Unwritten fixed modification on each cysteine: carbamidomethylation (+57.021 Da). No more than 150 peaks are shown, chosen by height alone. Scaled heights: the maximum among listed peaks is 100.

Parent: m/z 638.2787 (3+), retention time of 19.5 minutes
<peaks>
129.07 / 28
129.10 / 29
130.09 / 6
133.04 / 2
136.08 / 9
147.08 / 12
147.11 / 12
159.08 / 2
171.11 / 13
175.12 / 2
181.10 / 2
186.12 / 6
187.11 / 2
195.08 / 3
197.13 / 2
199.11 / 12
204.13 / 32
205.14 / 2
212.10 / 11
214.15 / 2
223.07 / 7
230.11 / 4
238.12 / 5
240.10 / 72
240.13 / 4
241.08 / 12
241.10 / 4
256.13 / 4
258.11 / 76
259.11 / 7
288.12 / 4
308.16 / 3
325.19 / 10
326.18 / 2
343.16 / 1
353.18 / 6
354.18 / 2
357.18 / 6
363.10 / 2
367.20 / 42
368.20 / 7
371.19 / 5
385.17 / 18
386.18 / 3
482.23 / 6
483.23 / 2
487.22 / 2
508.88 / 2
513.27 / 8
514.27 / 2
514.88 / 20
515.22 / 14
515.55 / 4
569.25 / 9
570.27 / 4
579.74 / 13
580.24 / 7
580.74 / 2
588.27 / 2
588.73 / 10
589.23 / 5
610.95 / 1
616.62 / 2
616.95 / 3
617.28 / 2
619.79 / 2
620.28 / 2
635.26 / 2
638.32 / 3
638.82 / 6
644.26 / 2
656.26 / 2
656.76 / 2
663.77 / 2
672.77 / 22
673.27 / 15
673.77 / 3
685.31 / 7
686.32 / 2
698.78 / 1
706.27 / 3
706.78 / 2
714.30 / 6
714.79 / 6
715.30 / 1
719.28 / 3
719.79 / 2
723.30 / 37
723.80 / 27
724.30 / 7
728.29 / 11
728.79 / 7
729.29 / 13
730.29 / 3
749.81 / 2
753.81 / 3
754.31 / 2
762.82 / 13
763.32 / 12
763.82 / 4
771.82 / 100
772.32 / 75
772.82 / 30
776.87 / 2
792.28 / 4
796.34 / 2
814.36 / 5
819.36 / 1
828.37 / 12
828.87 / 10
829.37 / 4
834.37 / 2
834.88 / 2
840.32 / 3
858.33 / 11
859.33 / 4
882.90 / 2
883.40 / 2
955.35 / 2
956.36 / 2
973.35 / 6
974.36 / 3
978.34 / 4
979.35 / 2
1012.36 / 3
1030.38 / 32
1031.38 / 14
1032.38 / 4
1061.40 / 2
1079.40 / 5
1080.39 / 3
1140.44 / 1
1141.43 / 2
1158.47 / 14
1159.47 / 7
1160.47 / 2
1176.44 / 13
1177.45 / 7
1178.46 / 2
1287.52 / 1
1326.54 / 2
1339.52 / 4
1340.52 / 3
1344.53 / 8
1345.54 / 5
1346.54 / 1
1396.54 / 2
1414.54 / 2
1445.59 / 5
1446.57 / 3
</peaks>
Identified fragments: y(1) 147.11 | y(2) 204.13 | y(3) 367.20 | y(4) 482.23 | y(5) 569.25 | y(6) 729.29 | y(7) 858.33 | y(8) 973.35 | y(9) 1030.38 | y(10) 1158.47 | y(10)^2 579.74 | y(11) 1287.52 | y(11)^2 644.26 | y(12) 1344.53 | y(12)^2 672.77 | y(13) 1445.59 | y(13)^2 723.30 | y(14)^2 771.82 | y(14)^3 514.88 | y(15)^2 828.37 | b(2) 258.11 | b(3) 371.19 | y(1)-H2O 129.10 | y(1)-NH3 130.09 | y(2)-H2O 186.12 | y(2)-NH3 187.11 | y(7)-H2O 840.32 | y(8)-H2O 955.35 | y(9)-H2O 1012.36 | y(10)-NH3 1141.43 | y(11)-H2O^2 635.26 | y(12)-H2O^2 663.77 | y(13)-H2O^2 714.30 | y(13)-NH3^2 714.79 | y(14)-H2O^2 762.82 | y(15)-H2O^2 819.36 | y(16)-H2O^2 883.40 | b(2)-H2O 240.10 | b(2)-NH3 241.08 | b(3)-H2O 353.18 | a(2) 230.11 | int. TG 159.08 | int. PT-CO 171.11 | int. PT-H2O 181.10 | int. PT 199.11 | int. PTG-H2O 238.12 | int. PTG 256.13 | int. TGE 288.12 | int. CSD 363.10 | int. PTGE 385.17 | int. PTGEK 513.27 | imm(C(cam)) 133.04 | imm(Y) 136.08 | y(2)+i 205.14 | b(2)-H2O+i 241.10 | b(2)+i 259.11 | y(3)+i 368.20 | int. PTGE+i 386.18 | y(4)+i 483.23 | int. PTGEK+i 514.27 | y(14)^3+i 515.22 | y(14)^3+2i 515.55 | y(10)^2+i 580.24 | y(10)^2+2i 580.74 | y(12)^2+i 673.27 | y(12)^2+2i 673.77 | y(13)^2+i 723.80 | y(13)^2+2i 724.30 | y(6)+i 730.29 | y(14)-H2O^2+i 763.32 | y(14)-H2O^2+2i 763.82 | y(14)^2+i 772.32 | y(14)^2+2i 772.82 | y(15)^2+i 828.87 | y(15)^2+2i 829.37 | y(7)+i 859.33 | y(8)+i 974.36 | y(9)+i 1031.38 | y(9)+2i 1032.38 | y(10)+i 1159.47 | y(10)+2i 1160.47 | y(12)+i 1345.54 | y(12)+2i 1346.54
Leading candidate: EQIPTGEKGDECSDYGK (99%)
PTMs: only the fixed ones | Chemical formula: C78H121N21O33S | Matched intensity: 79% | Order not fixed by the main ion series: E1-Q2

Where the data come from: Recorded for this sample: run type: standard. MS/MS fragmentation: HCD. The peptides are synthetic standards.